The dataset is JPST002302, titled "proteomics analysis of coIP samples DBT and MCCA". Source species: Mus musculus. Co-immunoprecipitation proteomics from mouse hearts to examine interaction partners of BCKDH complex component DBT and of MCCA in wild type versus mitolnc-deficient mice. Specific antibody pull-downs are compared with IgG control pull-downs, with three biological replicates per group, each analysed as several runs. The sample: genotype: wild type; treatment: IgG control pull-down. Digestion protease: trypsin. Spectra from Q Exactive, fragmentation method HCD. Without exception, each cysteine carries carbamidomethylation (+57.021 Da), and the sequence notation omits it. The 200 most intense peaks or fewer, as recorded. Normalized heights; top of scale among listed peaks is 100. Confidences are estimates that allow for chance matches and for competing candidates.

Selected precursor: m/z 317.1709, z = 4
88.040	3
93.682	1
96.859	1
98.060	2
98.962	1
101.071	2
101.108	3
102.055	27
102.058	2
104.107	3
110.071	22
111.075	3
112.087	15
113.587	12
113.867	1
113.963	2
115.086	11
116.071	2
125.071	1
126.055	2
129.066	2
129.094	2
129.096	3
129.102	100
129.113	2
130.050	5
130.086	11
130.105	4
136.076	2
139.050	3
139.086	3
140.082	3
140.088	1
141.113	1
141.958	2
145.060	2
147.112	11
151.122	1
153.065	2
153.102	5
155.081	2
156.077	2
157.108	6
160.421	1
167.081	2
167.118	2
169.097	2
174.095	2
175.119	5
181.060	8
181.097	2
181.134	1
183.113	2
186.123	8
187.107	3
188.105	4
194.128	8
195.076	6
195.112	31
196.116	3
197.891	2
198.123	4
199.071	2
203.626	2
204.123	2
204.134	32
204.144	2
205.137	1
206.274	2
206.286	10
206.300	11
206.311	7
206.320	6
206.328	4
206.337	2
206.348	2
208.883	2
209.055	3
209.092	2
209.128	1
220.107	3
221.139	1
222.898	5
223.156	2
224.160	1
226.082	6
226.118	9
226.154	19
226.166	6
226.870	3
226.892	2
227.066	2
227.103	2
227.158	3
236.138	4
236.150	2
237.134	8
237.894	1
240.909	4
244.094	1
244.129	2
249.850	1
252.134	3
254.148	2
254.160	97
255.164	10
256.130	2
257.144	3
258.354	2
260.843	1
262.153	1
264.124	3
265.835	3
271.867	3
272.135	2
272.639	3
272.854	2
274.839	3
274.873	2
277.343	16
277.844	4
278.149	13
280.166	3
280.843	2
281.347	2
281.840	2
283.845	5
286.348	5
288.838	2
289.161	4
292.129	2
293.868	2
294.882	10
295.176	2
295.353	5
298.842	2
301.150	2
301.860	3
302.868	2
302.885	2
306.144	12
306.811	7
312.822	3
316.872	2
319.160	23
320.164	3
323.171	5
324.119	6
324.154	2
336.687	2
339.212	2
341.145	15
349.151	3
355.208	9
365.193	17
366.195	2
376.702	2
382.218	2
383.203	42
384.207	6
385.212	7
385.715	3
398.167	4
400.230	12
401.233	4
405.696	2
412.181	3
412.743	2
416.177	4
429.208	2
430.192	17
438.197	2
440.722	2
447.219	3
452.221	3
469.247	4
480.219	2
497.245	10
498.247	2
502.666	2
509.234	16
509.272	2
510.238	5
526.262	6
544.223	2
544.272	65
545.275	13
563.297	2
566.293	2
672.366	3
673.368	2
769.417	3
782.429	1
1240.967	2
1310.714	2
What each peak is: 129.102 -> y1-H2O, 254.160 -> b2, 544.272 -> y5, 383.203 -> b3, 204.134 -> y2, 102.055 -> immonium E, 319.160 -> y3, 365.193 -> b3-H2O, 430.192 -> y4-NH3, 341.145 -> int PEN, 112.087 -> immonium R-NH3, 545.275 -> y5 isotope, 130.086 -> y1-NH3, 147.112 -> y1, 255.164 -> b2 isotope, 497.245 -> b4, 355.208 -> a3, 237.134 -> b2-NH3, 186.123 -> y2-H2O, 385.212 -> y7++, 526.262 -> y5-H2O, 226.166 -> a2, 384.207 -> b3 isotope, 469.247 -> a4, 398.167 -> int PQDG, 88.040 -> immonium D, 447.219 -> y4, 320.164 -> y3 isotope, 257.144 -> y7+++, 385.715 -> y7++ isotope, 672.366 -> y6, 264.124 -> y5-NH3++, 272.639 -> y5++, 101.108 -> immonium K, 769.417 -> y7, 187.107 -> y2-NH3, 429.208 -> y4-H2O, 566.293 -> int PENPK, 480.219 -> b4-NH3, 438.197 -> int PENP, 673.368 -> y6 isotope, 101.071 -> immonium Q, 376.702 -> y7-NH3++, 366.195 -> b3-H2O isotope, 336.687 -> y6++, 236.150 -> b2-H2O, 301.150 -> y3-H2O, 498.247 -> b4 isotope, 129.113 -> a1, 205.137 -> y2 isotope
Interpretation: RPENPKPQDGK 99%
Modified residues: none | Explained intensity: 53% | Cleavages seen: 9 of 10 | Source protein: Y-box-binding protein 1 (Ybx1, P62960) | Organism: Mus musculus | Order taken from the database: R1-P2